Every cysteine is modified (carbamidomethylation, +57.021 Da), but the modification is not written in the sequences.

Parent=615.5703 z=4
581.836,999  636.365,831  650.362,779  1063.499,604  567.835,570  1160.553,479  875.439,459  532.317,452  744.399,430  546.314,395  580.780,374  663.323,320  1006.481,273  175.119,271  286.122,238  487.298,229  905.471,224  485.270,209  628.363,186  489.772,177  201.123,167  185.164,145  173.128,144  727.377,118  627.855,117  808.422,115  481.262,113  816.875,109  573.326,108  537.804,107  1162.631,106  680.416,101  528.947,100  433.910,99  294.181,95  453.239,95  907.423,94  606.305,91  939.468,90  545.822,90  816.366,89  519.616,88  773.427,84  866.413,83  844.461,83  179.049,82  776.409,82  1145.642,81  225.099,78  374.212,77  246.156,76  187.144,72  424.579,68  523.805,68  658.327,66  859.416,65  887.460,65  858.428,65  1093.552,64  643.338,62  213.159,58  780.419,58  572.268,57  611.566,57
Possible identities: {"RRPLGHGFGLAHPGMMQELQAR": "99%"}
Chemical formula: C106H171N37O27S2; Calculated monoisotopic mass: 2458.2587 Da; Explained intensity: 54%; Bonds covered: 12 of 21; Protein match: Apolipoprotein B receptor (APOBR, Q0VD83); Residues: 1069-1090; Organism: Homo sapiens; Neutral mass: 2458.252 Da
Fragment assignments:
581.836  b11++
650.362  b12++
1063.499  y9+
1160.553  y10+
875.439  y7+
744.399  y6+
546.314  b10++
580.780  y10++
1006.481  y8+
175.119  y1+
286.122  internal PGM
487.298  y4+
485.270  b14+++
489.772  b9++
727.377  y6-NH3+
481.262  b9-NH3++
537.804  b10-NH3++
528.947  b15+++
433.910  b12+++
374.212  y3+
246.156  y2+
658.327  b18+++
572.268  y10-NH3++

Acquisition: The specimen is from Homo sapiens. Sample conditions: clinical group: rheumatoid arthritis; material: CD14+ monocytes; method: LC-MS/MS Q Exactive. The enzyme used for digestion was trypsin. The method of fragmentation was HCD.